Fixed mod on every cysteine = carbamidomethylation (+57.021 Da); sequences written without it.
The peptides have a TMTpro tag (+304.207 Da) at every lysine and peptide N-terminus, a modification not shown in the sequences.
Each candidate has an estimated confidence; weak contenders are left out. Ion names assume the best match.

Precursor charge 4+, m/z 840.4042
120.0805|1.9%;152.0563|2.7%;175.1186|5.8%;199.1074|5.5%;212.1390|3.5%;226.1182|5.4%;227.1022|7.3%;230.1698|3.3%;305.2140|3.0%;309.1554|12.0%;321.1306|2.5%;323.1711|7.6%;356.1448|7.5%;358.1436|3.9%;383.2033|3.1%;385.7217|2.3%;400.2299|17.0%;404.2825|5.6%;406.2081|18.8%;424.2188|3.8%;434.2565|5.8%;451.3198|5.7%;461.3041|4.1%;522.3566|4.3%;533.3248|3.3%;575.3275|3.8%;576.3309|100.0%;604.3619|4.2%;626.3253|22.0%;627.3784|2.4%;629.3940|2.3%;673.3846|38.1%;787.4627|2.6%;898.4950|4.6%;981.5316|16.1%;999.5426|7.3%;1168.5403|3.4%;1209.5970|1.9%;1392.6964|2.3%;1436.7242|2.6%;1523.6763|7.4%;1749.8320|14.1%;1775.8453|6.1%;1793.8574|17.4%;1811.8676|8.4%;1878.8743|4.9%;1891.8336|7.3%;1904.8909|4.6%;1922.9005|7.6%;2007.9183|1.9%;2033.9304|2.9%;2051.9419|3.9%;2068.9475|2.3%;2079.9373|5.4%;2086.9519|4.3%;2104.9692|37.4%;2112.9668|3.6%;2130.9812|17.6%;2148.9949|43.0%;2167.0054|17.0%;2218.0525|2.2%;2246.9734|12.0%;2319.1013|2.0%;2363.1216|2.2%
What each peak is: 175.12 = y_1, 400.23 = y_3, 626.33 = y_5, 1891.83 = y_16, 2246.97 = y_19, 404.28 = b_1, 461.30 = b_2, 576.33 = b_3, 673.38 = b_4, 898.50 = b_6, 999.54 = b_7, 383.20 = y_3-17, 1209.60 = y_11-98, 1436.72 = y_13-98, 1793.86 = y_16-98, 1922.90 = y_17-98, 2051.94 = y_18-98, 2148.99 = y_19-98, 2363.12 = y_21-98, 981.53 = b_7-18, 199.11 = internal PE-28, 226.12 = internal PQ, 227.10 = internal PE, 323.17 = internal PPQ, 356.14 = internal PEE, 358.14 = internal EPM, 424.22 = internal PPQT, 305.21 = cleaved tag
Interpretation: VGDPPQTLPEEPMEVQGAERTS(ph)PEPQR [90%]; VGDPPQTLPEEPMEVQGAERT(ph)SPEPQR [10%]
The fragments leave the site open.
Modified residues: phosphorylation on S22
Elemental formula: C133[13C]7H226N37[15N]2O52PS
Monoisotopic mass: 3357.5873 Da
Error: +0.1 ppm
Matched intensity: 61%
Backbone bonds with an ion: 11 of 26
From protein: Large proline-rich protein BAG6 (Bag6, Q9Z1R2)
Species: Mus musculus
Neutral mass: 3357.588 Da

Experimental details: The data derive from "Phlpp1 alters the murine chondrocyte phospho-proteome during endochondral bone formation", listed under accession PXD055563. Organism(s): Mus musculus. Recorded for this sample: material: chondrocytes; extract: phosphopeptide enriched (Fe-NTA); fraction: 07. Digestion of the proteins employed trypsin. Spectra from Orbitrap Fusion Lumos.